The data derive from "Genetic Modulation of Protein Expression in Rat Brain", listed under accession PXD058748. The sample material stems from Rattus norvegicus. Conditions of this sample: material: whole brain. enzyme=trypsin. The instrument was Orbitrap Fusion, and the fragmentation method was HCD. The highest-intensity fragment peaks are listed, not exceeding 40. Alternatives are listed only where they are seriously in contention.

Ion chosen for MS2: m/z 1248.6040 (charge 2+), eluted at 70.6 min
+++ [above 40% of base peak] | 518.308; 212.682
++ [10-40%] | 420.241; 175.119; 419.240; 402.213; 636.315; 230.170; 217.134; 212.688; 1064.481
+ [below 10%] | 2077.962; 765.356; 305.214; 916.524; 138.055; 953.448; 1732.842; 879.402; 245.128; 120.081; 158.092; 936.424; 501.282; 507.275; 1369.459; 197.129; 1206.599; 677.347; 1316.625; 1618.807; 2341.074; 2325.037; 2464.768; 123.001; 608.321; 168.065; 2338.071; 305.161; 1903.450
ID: (tmtpro)-DSEENGQVQC(cam)ELLGDVPFR [very strong, 99%]
Modified residues: a TMTpro tag on the N-terminus and carbamidomethylation on C10
Precursor mass error: +0.5 ppm
Explained intensity: 68%
Bonds covered: 11 of 18
Residues the ladder does not order: V8-E11, L12-D15, P17-F18
Explained peaks: 518.308 -> y4, 420.241 -> b1, 175.119 -> y1, 419.240 -> y3, 402.213 -> y3-NH3, 636.315 -> b3, 217.134 -> PF-CO internal, 1064.481 -> b7, 2077.962 -> b16, 765.356 -> b4, 305.214 -> intact tag, 916.524 -> y8, 879.402 -> b5, 245.128 -> PF internal, 120.081 -> Imm-F, 158.092 -> y1-NH3, 936.424 -> b6, 501.282 -> y4-NH3, 507.275 -> b2, 197.129 -> VP internal, 1316.625 -> y11-NH3, 608.321 -> a3, 305.161 -> y2-NH3